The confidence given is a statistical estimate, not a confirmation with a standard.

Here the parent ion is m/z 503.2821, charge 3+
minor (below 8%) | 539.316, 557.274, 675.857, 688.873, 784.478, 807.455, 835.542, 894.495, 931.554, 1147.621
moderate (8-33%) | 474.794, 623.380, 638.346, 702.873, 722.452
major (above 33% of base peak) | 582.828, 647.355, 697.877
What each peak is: 474.794 [y7^2+], 539.316 [y8^2+], 582.828 [y9^2+], 638.346 [y10-H2O^2+], 647.355 [y10^2+], 688.873 [y11-H2O^2+], 697.877 [y11^2+], 784.478 [y6-NH3], 931.554 [y7-NH3], 1147.621 [y9-NH3]
Peptide call: LTESEFRPLFIR (90%)
Elemental formula: C70H110N18O19 | Calculated mass: 1506.8195 Da | Mass error: +3.3 ppm | Backbone bonds with an ion: 5 of 11 | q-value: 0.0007 | Order not shown by the fragments: F6-R12

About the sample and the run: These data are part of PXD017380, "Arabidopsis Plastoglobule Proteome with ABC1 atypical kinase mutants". This sample is of Arabidopsis thaliana origin. The study asks how loss of ABC1 atypical kinases changes the protein composition of chloroplast plastoglobules and thylakoids in Arabidopsis. Wild type and null mutants abc1k1, abc1k3 and abc1k6 were grown on soil, and plastoglobule and thylakoid proteins were separated on two gels (biological replicates). Each lane was cut into gel slices and analysed by label-free LC-MS/MS. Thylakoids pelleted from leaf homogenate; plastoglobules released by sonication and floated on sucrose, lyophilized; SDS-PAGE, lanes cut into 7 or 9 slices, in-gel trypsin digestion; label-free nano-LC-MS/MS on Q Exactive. Experimental condition: strain: Col-0; time: 2.5 weeks growth; medium: soil, 16 hour photoperiod. Proteins were proteolysed with trypsin. The peptides were measured on Q Exactive.